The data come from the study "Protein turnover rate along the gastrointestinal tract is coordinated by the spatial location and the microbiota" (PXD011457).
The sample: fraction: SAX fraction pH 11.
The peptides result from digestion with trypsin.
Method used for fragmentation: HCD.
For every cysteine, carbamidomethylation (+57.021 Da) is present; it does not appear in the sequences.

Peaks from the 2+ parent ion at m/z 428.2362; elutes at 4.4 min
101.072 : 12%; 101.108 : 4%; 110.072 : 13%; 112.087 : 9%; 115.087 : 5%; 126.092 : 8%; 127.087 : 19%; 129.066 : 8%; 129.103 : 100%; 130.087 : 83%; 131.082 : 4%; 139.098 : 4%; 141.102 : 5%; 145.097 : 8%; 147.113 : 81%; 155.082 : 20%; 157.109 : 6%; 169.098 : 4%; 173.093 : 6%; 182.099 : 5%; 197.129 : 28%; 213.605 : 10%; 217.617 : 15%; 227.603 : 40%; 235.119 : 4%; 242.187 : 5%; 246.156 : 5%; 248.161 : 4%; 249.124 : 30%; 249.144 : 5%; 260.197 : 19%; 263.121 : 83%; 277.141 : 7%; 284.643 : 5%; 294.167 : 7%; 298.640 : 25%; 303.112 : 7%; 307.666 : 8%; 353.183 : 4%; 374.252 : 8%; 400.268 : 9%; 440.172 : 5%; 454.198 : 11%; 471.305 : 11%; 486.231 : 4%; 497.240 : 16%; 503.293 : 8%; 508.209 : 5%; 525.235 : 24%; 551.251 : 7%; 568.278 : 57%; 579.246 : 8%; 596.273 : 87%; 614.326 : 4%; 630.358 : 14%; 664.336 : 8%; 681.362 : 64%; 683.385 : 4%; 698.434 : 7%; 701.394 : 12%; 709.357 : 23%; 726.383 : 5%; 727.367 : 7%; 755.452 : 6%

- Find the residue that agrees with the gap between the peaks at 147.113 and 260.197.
  Observed difference: 113.084. Matching residue: leucine or isoleucine (L/I). Residue mass: 113.084.

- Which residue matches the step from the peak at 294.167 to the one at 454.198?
  Between the peaks lies a gap of 160.031, matching cysteine (C) with carbamidomethylation, for which the residue mass is 160.031.

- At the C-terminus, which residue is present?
  Lysine (K).

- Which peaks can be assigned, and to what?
  147.113 -> y1+ +K; 260.197 -> y2+ +L; 294.167 -> b2+ +RH; 454.198 -> b3+ +C; 525.235 -> b4+ +A; 263.121 -> b4++; 596.273 -> b5+ +A; 298.640 -> b5++; 709.357 -> b6+ +L; 129.103 -> y1-H2O+; 130.087 -> y1-NH3+; 242.187 -> y2-H2O+; 277.141 -> b2-NH3+; 508.209 -> b4-NH3+; 579.246 -> b5-NH3+; 497.240 -> a4+; 568.278 -> a5+; 681.362 -> a6+; 303.112 -> internal CAA; 440.172 -> internal HCAA; 101.108 -> K immonium; 110.072 -> H immonium; 112.087 -> R-NH3 immonium

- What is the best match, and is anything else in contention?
  RHCAALK
How sure: 99%
Alternatives: none

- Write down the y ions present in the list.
  y1 and y2.

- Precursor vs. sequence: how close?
  From the calculated m/z, 428.2345, an error of +3.9 ppm follows.

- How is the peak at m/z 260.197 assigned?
  The peak at m/z 260.197 is y2+: the last 2 residues (LK), charge 1+.

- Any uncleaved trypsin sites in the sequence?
  Count: 1. Location: after R1.